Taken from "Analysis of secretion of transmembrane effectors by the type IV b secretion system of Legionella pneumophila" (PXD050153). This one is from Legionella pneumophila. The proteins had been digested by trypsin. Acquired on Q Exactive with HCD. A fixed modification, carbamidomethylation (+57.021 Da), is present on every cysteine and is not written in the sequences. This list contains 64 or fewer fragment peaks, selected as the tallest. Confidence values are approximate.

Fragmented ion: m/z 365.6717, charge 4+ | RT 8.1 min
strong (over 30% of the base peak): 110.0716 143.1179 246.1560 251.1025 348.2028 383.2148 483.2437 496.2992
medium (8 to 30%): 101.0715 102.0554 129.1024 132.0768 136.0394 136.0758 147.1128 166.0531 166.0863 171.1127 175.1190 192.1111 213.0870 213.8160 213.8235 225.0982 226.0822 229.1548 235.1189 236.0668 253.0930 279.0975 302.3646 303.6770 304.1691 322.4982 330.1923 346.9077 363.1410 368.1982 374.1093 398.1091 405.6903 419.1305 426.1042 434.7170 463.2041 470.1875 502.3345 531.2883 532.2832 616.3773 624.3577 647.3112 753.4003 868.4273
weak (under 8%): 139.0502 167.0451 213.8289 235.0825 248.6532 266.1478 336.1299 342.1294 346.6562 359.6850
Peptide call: NQDHPDEQLHAR
Estimated probability: 99%
Could also be: -
Mods: none
Elemental formula: C59H90N22O22
Calculated monoisotopic mass: 1458.6600 Da
Precursor error: -1.6 ppm
Matched intensity: 52%
Backbone bonds with an ion: 8 of 11
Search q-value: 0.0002
Measured neutral mass: 1458.658 Da
Explained peaks: 110.0716 (imm(H)), 383.2148 (y3), 246.1560 (y2), 483.2437 (y8^2), 496.2992 (y4), 322.4982 (y8^3), 192.1111 (y3^2), 434.7170 (y7^2), 253.0930 (internal DH), 368.1982 (y6-18^2), 175.1190 (y1), 235.1189 (internal HP), 304.1691 (y5-17^2), 213.0870 (internal PD), 101.0715 (imm(Q)), 102.0554 (imm(E)), 226.0822 (b2-17), 470.1875 (internal PDEQ), 753.4003 (y6), 225.0982 (b2-18), 624.3577 (y5), 868.4273 (y7), 342.1294 (internal PDE), 248.6532 (y4^2)